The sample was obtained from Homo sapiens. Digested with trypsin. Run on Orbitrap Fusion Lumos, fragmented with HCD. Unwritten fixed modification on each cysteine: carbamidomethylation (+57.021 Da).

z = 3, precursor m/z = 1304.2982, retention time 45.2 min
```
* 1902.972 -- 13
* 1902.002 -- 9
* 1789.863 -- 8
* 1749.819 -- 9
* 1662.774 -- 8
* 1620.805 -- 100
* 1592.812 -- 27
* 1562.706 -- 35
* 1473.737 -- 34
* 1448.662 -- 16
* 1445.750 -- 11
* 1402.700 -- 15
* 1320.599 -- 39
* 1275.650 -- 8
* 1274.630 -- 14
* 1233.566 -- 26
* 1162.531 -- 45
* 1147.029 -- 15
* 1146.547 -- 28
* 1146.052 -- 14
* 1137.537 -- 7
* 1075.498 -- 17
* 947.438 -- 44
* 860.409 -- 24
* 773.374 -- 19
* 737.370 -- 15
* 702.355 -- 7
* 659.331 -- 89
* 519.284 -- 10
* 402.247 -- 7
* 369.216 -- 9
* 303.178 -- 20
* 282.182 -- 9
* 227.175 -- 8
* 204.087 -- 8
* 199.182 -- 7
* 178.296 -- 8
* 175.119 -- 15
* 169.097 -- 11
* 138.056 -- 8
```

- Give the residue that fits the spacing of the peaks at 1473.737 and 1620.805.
  gap=147.068; residue=phenylalanine (F); residue mass=147.068

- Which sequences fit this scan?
  LLYEIQNRDEQAFPALSSSSVNQSASQSSNPCVQR (0.99)

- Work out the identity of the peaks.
  b13 = 1620.805, y5 = 659.331, y10 = 1162.531, y8 = 947.438, y12 = 1320.599, y14 = 1562.706, b12 = 1473.737, a13 = 1592.812, y11 = 1233.566, y7 = 860.409, y2 = 303.178, y6 = 773.374, y9 = 1075.498, y13 = 1448.662, b12²⁺ = 737.370, y1 = 175.119, b11 = 1402.700, b10 = 1274.630, a12 = 1445.750, int(PA) = 169.097, b4 = 519.284, int(PAL) = 282.182, int(PALS) = 369.216, b2 = 227.175, y3 = 402.247, a2 = 199.182, y22-NH3²⁺ = 1137.537

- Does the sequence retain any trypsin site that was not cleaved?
  1: after R8.

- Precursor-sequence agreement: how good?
  Calculation gives m/z 1304.2923, hence an error of +4.5 ppm.